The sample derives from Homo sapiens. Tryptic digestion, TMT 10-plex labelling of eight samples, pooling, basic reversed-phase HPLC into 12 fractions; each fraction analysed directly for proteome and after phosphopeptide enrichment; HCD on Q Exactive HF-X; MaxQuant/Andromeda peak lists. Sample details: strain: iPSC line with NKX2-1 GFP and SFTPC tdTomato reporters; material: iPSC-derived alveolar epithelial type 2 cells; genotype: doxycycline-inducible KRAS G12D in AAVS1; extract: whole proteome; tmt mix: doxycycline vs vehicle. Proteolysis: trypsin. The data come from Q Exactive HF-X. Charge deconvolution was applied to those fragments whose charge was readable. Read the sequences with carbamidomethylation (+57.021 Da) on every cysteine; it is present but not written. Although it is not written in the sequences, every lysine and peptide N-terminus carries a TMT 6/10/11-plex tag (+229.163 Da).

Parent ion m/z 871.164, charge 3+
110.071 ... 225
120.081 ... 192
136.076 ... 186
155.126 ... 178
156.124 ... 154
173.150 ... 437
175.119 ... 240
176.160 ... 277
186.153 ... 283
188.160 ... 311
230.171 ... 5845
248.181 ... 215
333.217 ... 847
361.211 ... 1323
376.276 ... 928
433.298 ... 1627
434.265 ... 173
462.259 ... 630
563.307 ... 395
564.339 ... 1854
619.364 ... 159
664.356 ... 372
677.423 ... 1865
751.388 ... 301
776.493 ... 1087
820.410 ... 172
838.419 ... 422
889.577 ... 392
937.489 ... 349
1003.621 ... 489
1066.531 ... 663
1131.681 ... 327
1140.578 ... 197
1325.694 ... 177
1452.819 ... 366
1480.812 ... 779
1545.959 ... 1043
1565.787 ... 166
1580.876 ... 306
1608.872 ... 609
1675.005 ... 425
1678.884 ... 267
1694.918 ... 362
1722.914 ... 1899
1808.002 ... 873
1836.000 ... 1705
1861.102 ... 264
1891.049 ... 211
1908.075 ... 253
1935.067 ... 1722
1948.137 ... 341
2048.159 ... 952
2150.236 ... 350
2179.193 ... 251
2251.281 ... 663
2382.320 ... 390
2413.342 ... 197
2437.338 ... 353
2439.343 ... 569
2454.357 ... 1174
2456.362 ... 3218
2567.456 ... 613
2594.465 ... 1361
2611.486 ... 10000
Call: MTTTSSVEGKQNLVIMGK (0.99)
Matched intensity: 78%
Cleavages seen: 16 of 17
Protein match: Dihydrofolate reductase (DHFR, P00374)
Order taken from the database: G9-K10
Peak assignments:
* 230.171 = tag ion
* 333.217 = a1
* 361.211 = b1
* 376.276 = y1
* 433.298 = y2
* 434.265 = a2
* 462.259 = b2
* 563.307 = b3
* 564.339 = y3
* 664.356 = b4
* 677.423 = y4
* 751.388 = b5
* 776.493 = y5
* 820.410 = b6-H2O
* 838.419 = b6
* 889.577 = y6
* 937.489 = b7
* 1003.621 = y7
* 1066.531 = b8
* 1131.681 = y8
* 1452.819 = a10
* 1480.812 = b10
* 1545.959 = y10
* 1580.876 = a11
* 1608.872 = b11
* 1675.005 = y11
* 1694.918 = a12
* 1722.914 = b12
* 1808.002 = a13
* 1836.000 = b13
* 1861.102 = y13
* 1935.067 = b14
* 1948.137 = y14
* 2048.159 = b15
* 2150.236 = y16
* 2179.193 = b16
* 2251.281 = y17
* 2611.486 = parent